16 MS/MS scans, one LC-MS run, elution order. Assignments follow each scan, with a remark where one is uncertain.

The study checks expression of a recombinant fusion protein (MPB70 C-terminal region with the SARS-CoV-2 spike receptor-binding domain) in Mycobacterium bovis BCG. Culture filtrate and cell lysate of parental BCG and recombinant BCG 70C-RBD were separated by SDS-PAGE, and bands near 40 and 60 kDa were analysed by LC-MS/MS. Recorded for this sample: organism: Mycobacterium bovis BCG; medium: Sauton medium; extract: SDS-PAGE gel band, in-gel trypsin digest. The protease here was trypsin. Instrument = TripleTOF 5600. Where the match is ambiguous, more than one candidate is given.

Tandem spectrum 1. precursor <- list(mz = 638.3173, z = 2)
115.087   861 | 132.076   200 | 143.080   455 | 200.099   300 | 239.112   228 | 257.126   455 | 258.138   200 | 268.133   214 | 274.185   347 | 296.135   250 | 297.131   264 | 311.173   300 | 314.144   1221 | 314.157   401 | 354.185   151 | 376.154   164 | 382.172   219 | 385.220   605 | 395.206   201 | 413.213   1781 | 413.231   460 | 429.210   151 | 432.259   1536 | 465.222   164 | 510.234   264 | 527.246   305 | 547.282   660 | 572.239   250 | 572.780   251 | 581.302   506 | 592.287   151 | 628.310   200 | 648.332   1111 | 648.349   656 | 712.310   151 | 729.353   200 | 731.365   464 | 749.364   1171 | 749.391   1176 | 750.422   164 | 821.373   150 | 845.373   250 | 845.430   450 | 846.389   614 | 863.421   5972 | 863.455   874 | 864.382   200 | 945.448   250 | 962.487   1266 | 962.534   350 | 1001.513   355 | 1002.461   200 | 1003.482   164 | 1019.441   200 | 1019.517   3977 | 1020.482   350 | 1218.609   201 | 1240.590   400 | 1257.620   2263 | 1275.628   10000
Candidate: no confident match

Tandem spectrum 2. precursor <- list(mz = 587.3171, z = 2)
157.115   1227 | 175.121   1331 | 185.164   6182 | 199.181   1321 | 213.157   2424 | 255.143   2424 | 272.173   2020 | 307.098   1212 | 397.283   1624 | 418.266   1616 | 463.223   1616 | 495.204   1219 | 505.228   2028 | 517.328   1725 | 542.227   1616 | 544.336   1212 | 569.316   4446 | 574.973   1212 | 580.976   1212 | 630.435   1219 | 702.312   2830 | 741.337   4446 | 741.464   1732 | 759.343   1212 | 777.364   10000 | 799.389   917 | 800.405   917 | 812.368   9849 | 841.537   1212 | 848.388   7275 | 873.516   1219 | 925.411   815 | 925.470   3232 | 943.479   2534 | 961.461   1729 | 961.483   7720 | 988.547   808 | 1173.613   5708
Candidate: no reliable match

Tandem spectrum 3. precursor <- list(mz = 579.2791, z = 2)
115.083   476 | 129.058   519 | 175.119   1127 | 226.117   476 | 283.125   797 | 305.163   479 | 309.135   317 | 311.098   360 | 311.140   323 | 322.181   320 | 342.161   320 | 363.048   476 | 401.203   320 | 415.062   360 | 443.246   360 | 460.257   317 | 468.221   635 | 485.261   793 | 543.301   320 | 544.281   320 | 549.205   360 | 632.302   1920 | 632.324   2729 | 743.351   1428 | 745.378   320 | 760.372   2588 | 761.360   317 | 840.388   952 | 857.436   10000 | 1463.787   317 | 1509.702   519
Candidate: not identified

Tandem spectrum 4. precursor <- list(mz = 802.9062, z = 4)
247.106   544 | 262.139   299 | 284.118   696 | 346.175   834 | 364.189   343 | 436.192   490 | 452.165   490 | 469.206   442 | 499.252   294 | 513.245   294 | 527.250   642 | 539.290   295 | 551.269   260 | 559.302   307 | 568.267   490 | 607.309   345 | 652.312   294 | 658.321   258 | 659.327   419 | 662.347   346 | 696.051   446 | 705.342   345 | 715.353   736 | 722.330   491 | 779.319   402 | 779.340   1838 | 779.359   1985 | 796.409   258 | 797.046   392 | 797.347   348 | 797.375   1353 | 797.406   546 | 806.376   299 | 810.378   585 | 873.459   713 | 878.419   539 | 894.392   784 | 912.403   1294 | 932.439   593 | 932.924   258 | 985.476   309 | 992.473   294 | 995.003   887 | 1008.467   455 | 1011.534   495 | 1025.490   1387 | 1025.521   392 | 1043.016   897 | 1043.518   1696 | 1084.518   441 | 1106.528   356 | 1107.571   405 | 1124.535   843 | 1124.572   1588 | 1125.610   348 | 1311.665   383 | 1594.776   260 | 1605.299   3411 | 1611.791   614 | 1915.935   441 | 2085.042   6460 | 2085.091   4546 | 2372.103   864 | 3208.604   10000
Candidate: QGPGEVTAGDIVPPAGVTVHNPGM(ox)HIATLNDK
Assignment confidence: 90%
Also possible: nothing close
PTMs: oxidation on M24 | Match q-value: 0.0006
Explained peaks: 262.139 -> y2, 469.206 -> b5, 568.267 -> b6, 607.309 -> y17+++, 779.359 -> b9-H2O, 797.375 -> b9, 894.392 -> b10-H2O, 912.403 -> b10, 1008.467 -> b11-NH3, 1025.490 -> b11, 1043.016 -> y20++, 1043.518 -> y20++ isotope, 1106.528 -> b12-H2O, 1124.572 -> b12, 2085.042 -> y20, 3208.604 -> parent

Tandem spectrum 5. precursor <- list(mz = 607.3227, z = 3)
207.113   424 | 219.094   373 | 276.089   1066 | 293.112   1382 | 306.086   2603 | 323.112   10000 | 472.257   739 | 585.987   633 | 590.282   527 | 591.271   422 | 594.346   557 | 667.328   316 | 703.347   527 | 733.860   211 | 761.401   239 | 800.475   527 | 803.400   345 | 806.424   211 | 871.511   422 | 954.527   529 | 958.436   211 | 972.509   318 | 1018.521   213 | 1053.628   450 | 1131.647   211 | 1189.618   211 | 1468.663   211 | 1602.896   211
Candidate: HASFFIVM(ox)AVTKPEAR
Assignment confidence: 90%
Also possible: nothing close
PTMs: oxidation on M8 | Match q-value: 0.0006
Explained peaks: 472.257 -> y4, 590.282 -> b5, 703.347 -> b6, 800.475 -> y7, 806.424 -> y14++, 871.511 -> y8, 1018.521 -> y9

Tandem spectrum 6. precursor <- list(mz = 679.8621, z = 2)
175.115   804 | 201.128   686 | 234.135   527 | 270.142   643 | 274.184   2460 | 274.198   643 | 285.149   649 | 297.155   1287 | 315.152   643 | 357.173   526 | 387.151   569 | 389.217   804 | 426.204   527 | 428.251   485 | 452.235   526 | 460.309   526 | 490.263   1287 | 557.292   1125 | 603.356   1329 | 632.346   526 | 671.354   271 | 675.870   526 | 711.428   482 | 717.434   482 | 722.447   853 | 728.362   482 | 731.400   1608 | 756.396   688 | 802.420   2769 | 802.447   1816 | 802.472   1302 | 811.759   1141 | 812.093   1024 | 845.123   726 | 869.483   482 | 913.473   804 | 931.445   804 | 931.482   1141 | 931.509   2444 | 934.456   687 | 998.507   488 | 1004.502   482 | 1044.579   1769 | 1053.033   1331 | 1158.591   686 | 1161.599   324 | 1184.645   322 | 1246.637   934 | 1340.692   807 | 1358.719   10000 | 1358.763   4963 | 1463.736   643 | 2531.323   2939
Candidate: no peptide assigned

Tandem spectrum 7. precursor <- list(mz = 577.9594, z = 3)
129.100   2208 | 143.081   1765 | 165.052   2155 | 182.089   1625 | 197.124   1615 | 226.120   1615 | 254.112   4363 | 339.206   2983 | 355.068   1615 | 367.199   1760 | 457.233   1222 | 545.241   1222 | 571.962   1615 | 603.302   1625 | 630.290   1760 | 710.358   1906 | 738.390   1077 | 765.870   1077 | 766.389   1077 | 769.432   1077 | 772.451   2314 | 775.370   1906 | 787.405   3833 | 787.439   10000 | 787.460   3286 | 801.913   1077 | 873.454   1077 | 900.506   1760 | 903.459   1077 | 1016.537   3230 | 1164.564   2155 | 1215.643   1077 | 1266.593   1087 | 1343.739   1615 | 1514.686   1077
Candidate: no peptide assigned

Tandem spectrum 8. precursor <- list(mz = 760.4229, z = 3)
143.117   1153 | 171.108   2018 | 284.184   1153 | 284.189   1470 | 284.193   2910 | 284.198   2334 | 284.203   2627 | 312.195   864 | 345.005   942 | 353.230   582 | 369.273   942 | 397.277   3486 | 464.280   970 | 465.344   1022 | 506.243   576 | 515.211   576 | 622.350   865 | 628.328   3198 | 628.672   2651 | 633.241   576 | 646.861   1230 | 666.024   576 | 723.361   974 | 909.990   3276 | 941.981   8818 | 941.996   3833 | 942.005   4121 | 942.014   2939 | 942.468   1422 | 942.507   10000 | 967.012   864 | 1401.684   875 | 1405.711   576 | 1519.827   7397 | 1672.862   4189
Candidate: AVLLPLGLTPEQVSQARPM(ox)SR
Assignment confidence: 75%
Also possible: nothing close
Explained peaks: 143.117 -> a2, 284.198 -> b3, 312.195 -> LTP internal, 397.277 -> b4, 506.243 -> y4, 666.024 -> y18+++, 941.996 -> y17++, 1401.684 -> y12, 1672.862 -> y15

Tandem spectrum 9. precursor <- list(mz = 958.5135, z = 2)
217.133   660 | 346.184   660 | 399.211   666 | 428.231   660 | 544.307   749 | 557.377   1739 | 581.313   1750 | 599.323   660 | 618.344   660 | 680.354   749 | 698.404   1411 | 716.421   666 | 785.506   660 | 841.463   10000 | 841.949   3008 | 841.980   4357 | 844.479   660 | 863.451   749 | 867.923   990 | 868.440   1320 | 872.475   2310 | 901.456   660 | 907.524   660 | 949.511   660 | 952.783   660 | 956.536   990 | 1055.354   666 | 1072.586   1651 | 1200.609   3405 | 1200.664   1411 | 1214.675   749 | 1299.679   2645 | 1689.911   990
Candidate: no peptide assigned

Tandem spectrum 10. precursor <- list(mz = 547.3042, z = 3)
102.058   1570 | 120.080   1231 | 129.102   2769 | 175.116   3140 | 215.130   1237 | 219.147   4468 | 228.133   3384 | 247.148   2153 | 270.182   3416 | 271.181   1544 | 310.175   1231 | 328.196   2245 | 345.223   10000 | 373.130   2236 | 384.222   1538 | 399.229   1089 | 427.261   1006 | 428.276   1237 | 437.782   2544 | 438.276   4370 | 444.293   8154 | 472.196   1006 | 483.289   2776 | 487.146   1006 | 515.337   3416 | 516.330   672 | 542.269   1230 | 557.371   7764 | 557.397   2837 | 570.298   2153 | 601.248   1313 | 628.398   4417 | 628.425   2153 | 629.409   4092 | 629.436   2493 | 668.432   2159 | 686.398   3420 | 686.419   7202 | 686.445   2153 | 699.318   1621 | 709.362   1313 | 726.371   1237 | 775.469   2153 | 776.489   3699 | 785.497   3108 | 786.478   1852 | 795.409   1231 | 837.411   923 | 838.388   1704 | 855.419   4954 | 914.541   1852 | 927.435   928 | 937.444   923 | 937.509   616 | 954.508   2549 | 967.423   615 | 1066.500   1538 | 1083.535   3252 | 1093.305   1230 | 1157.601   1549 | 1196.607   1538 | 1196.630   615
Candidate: no reliable match

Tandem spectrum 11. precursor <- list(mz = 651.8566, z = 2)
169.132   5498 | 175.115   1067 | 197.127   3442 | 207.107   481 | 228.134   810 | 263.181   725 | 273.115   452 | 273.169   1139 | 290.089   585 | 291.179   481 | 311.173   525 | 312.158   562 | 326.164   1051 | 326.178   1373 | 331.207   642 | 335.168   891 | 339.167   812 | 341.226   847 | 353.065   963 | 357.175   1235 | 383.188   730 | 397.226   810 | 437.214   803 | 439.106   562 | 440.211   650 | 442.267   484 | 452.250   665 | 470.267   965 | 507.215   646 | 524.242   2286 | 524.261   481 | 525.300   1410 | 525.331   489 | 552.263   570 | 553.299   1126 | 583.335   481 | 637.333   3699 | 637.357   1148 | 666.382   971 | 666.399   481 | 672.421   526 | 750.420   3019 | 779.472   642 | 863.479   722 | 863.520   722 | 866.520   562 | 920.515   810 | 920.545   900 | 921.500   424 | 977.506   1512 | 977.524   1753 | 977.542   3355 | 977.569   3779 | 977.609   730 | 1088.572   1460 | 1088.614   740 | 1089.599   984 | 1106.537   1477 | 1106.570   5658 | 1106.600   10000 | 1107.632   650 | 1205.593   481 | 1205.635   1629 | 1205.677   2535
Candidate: no peptide assigned

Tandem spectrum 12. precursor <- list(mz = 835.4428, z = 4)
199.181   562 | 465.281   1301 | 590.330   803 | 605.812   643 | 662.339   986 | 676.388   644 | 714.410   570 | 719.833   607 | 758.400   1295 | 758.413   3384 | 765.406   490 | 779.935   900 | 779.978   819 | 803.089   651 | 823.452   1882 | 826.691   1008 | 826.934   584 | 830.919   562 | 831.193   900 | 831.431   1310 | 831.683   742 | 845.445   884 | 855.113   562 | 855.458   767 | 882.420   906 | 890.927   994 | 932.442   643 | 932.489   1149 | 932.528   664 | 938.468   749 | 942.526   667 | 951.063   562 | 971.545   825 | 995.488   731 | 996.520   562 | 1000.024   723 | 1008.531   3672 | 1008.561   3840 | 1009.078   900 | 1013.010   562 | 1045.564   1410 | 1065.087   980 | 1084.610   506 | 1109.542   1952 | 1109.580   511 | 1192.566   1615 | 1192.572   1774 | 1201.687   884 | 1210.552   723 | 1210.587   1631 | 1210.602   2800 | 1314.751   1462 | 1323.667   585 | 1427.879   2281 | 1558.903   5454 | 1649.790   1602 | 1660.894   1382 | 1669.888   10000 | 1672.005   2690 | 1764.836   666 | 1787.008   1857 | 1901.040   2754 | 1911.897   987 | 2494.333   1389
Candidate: no confident match

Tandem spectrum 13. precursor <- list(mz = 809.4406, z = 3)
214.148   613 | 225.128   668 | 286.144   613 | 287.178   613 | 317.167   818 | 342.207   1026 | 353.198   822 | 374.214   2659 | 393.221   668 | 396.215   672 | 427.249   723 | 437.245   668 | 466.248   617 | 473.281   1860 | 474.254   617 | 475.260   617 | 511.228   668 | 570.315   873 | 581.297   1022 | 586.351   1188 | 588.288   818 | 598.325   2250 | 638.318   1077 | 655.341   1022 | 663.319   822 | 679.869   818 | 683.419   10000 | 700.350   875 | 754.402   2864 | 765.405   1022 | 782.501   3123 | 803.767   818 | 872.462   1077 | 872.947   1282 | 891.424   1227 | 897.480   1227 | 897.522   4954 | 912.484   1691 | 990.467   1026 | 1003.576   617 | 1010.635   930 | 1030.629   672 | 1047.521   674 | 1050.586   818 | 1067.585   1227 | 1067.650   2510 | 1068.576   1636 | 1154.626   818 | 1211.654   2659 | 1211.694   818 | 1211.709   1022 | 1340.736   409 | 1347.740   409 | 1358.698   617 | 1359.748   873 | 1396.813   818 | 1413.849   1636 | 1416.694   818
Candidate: QLQEVGVGTGVFGSGLDVPIVAAGR
Assignment confidence: 99%
Also possible: nothing close
PTMs: none | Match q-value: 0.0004
Explained peaks: 342.207 -> y7++, 374.214 -> y4, 473.281 -> y5, 581.297 -> b5-NH3, 598.325 -> b5, 638.318 -> b6-NH3, 655.341 -> b6, 679.869 -> y14++, 683.419 -> y7, 754.402 -> b7, 782.501 -> y8, 803.767 -> parent-NH3+++, 897.522 -> y9, 912.484 -> b9, 1050.586 -> y11-NH3, 1068.576 -> b11, 1211.694 -> y13, 1340.736 -> y14-H2O, 1416.694 -> b15

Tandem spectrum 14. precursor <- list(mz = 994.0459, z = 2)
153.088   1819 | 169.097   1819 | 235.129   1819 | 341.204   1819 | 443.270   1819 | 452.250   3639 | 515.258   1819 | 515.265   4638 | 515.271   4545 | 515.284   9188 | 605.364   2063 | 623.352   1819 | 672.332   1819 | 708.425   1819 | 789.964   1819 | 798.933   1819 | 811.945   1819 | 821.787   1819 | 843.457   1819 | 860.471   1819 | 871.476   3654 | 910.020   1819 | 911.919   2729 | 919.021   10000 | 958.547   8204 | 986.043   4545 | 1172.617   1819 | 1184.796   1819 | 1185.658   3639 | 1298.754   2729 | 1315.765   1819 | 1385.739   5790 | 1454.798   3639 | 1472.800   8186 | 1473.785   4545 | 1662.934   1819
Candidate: no confident match

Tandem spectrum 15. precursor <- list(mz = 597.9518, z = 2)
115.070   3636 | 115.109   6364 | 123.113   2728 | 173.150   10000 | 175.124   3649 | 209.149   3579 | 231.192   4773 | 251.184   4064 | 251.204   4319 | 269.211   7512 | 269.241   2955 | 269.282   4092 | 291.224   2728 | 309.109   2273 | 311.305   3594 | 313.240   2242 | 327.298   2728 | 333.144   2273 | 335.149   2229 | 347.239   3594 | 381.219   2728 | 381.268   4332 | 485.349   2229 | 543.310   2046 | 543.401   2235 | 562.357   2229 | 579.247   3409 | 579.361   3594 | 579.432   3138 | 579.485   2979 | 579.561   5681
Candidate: no reliable match

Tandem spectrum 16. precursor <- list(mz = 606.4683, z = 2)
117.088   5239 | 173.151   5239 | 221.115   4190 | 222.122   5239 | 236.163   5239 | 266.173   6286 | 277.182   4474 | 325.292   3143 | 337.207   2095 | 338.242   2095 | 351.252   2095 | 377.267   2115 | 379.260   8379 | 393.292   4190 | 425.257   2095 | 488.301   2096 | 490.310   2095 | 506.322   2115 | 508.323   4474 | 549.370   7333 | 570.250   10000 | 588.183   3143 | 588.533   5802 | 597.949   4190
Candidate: unidentified